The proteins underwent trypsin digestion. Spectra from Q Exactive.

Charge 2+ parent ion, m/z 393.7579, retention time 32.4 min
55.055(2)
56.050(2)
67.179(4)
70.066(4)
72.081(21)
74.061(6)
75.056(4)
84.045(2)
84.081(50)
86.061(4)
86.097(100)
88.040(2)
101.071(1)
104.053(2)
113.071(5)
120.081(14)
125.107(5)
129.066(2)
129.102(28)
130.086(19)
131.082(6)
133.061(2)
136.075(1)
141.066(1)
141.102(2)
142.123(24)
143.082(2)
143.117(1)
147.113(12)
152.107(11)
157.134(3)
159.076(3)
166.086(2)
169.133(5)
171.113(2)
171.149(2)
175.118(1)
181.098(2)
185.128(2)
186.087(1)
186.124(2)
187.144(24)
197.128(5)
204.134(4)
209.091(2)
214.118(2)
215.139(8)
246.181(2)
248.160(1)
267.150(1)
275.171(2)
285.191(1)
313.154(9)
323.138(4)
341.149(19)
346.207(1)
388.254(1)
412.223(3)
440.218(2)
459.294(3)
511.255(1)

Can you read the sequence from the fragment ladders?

Precursor neutral mass is 785.501 Da (m/z 393.7579, charge state 2+).

y ladder, starting at 19.018 for water plus a proton, read from the C-terminus:
y1 147.113: +128.095 = K
y2 246.181: +99.068 = V
y4 388.254: +142.073 = tentatively A + A
y5 459.294: +71.040 = A
Last y ion to whole peptide (MH+): 327.21 = an unresolved gap

That gives [327.21]A[142.073]VK; these steps do not settle the rest.

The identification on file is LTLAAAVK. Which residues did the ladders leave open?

- LTL: calculated 327.216, observed 327.21
- AA: calculated 142.074, observed 142.073
The whole peptide comes to 785.501 Da, against 785.501 measured.

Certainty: high, 95%
Interpreted peaks: 147.11 [y1+ +K]; 246.18 [y2+ +V]; 388.25 [y4+ +AA]; 459.29 [y5+ +A]; 215.14 [b2+ +LT]; 129.10 [y1-H2O+]; 130.09 [y1-NH3+]; 197.13 [b2-H2O+]; 187.14 [a2+]; 143.08 [int(AA)]; 143.12 [int(AV-CO)]; 157.13 [int(LA-CO)]; 171.11 [int(AV)]; 185.13 [int(LA)]; 214.12 [int(AAA)]; 72.08 [imm. V]; 74.06 [imm. T]; 84.08 [imm. K-NH3]; 86.10 [imm. L/I]